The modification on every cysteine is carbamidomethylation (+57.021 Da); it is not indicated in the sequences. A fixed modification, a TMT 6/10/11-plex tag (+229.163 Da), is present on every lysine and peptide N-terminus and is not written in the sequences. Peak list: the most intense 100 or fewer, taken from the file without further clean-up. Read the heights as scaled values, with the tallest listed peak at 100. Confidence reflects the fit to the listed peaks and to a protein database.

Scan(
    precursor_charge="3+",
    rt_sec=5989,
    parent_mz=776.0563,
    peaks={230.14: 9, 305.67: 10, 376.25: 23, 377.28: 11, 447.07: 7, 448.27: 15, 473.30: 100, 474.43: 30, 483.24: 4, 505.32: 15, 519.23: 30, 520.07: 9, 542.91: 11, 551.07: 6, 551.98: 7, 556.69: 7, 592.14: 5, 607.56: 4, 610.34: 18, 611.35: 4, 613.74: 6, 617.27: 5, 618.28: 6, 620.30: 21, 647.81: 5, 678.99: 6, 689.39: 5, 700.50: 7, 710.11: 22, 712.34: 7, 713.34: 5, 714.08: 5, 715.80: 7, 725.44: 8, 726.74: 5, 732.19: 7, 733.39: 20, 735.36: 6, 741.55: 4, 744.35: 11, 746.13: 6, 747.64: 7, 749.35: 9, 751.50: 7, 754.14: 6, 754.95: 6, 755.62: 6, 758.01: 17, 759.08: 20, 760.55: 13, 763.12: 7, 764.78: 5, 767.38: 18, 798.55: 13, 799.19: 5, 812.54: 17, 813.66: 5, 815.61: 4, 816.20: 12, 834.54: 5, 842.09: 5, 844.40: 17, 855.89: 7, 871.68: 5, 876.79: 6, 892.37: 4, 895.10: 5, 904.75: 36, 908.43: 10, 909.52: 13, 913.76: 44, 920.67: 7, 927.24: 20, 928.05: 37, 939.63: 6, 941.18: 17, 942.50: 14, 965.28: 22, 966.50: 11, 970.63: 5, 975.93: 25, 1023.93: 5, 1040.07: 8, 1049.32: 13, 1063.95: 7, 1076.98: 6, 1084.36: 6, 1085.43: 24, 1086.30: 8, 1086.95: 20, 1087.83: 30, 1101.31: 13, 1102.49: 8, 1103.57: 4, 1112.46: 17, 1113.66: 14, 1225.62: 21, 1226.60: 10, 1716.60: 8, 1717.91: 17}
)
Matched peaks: 305.67 is y3++; 376.25 is y1+; 448.27 is b2+; 473.30 is y2+; 474.43 is y2+ M+1; 519.23 is b3+; 520.07 is b3+ M+1; 556.69 is b8++; 610.34 is y3+; 611.35 is y3+ M+1; 710.11 is y10++; 725.44 is y4+; 758.01 is b11++; 812.54 is y5+; 813.66 is y5+ M+1; 855.89 is y12++; 904.75 is y13++; 908.43 is b6+; 927.24 is b14++; 975.93 is b15++ or y15++; 1112.46 is b8+; 1225.62 is b9+; 1226.60 is b9+ M+1; 1716.60 is b13+
First choice: FAAPYEGFICESDHPK (near certain, 99%)
Mass error: -1.5 ppm
Protein: Cadherin-11 (Cdh11, P55288)
Residues: 488-503
Residues whose order the peaks leave open: F1-A2, Y5-E6, G7-F8, C10-E11

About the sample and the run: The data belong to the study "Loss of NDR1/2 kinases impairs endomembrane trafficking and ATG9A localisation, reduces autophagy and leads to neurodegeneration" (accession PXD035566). Derived from Mus musculus. Recorded for this sample: strain: C57BL/6J background; material: hippocampus; time: postnatal day 20; extract: total proteome (phospho-enrichment flow-through), high-pH reversed-phase fraction; tmt mix: 5 control and 5 Ndr1/2 double knockout hippocampi; fraction: high-pH fraction 4. Digestion was done with trypsin. Fragmentation by CID; spectra measured on Orbitrap Eclipse. Fragment m/z values are accurate only to about 0.5.